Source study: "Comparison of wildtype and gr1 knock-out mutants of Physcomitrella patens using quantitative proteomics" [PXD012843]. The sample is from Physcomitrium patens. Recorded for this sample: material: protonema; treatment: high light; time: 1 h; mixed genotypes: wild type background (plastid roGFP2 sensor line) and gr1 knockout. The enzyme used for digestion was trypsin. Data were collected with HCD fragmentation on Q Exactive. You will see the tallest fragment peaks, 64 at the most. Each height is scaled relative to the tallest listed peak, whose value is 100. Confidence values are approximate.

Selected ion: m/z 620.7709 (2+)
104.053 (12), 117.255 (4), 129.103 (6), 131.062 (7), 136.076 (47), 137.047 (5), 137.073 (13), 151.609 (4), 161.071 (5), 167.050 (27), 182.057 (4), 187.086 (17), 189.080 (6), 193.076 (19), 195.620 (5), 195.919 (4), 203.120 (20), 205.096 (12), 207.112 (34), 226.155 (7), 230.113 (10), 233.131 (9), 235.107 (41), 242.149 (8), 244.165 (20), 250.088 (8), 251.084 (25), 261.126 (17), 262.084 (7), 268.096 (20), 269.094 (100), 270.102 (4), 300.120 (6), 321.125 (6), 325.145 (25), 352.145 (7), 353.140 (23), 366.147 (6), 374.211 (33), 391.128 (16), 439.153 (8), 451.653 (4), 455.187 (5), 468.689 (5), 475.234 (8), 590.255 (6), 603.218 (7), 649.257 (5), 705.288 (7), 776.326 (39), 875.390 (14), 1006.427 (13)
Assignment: YAMVADDC(cam)APK [0.99]
Calculated mass: 1239.5264 Da; Precursor error: +0.7 ppm; Intensity explained: 34%; Backbone bonds with an ion: 7 of 10; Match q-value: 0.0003; Source protein: FAD-binding PCMH-type domain-containing protein (LOC112283902, A0A2K1KH35); Position in protein: 403-413; Species: Physcomitrium patens; Precursor neutral mass: 1239.527 Da; Residues whose order the peaks leave open: Y1-A2, C8-A9, P10-K11
Fragment matches: y_2 at 244.165 | y_4 at 475.234 | y_5 at 590.255 | y_6 at 705.288 | y_7 at 776.326 | y_8 at 875.390 | y_9 at 1006.427 | b_2 at 235.107 | b_3 at 366.147 | y_1-H2O at 129.103 | y_2-H2O at 226.155 | a_2 at 207.112 | imm M at 104.053 | imm Y at 136.076